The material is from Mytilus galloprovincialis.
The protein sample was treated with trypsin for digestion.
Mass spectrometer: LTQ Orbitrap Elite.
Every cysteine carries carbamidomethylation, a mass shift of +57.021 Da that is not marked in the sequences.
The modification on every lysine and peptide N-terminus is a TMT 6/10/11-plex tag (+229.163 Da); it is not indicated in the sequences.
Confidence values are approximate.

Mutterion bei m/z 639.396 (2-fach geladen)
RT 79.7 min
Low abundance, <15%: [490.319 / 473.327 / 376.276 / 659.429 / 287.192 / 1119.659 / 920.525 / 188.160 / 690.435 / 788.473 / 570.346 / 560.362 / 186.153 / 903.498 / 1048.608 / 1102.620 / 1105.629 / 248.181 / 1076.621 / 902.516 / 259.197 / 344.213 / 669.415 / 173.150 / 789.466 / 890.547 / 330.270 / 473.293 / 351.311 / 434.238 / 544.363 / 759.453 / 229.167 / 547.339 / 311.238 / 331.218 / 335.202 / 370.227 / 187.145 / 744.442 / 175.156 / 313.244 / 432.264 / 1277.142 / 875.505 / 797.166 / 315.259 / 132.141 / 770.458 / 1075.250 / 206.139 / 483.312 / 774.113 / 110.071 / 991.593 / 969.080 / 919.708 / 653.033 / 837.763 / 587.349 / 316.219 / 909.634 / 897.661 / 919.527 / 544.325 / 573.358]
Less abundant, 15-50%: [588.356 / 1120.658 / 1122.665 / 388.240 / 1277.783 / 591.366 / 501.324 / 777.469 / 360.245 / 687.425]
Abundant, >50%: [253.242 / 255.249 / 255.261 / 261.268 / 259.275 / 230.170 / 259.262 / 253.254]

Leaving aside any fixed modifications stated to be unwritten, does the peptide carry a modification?
No, nothing to report.

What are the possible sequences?
ASLSVTNK, probability 0.99

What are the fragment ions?
376.276: y1
490.319: y2
591.366: y3
690.435: y4
777.469: y5
890.547: y6
388.240: b2
501.324: b3
588.356: b4
687.425: b5
788.473: b6
902.516: b7
473.293: y2-NH3
573.358: y3-H2O
759.453: y5-H2O
370.227: b2-H2O
483.312: b3-H2O
570.346: b4-H2O
669.415: b5-H2O
770.458: b6-H2O
360.245: a2
473.327: a3
560.362: a4
659.429: a5
1277.783: parent
230.170: tag ion

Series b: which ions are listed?
b2, b3, b4, b5, b6 and b7.

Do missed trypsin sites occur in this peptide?
No site was missed.

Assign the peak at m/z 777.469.
m/z 777.469 corresponds to y5, i.e. the last 5 residues (SVTNK), charge 1+.

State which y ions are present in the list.
y1, y2, y3, y4, y5 and y6.